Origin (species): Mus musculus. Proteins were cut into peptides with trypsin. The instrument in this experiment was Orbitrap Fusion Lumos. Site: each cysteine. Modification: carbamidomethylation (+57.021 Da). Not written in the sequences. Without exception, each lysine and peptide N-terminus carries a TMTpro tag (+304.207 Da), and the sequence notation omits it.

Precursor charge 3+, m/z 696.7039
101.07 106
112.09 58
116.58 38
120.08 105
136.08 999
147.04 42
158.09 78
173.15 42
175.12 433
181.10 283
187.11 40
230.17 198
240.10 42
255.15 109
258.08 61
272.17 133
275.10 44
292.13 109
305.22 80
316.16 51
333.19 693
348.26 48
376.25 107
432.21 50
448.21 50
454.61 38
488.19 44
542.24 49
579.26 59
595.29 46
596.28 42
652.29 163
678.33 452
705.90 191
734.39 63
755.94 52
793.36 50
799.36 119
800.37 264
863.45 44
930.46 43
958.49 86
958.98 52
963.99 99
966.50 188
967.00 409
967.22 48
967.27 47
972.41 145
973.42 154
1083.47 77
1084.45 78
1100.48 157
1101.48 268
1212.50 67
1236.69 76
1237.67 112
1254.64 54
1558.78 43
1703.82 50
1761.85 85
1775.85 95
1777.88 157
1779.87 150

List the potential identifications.
- ATEQEKDVMDSAR, 0.99

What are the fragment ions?
101.07 = immonium Q; 112.09 = immonium R-NH3; 158.09 = y1-NH3; 175.12 = y1; 305.22 = intact tag; 316.16 = y3-NH3; 333.19 = y3; 348.26 = a1; 376.25 = b1; 448.21 = y4; 579.26 = y5; 678.33 = y6; 705.90 = b7(2+); 734.39 = b4; 793.36 = y7; 863.45 = b5

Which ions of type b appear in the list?
b1, b4, b5 and b7.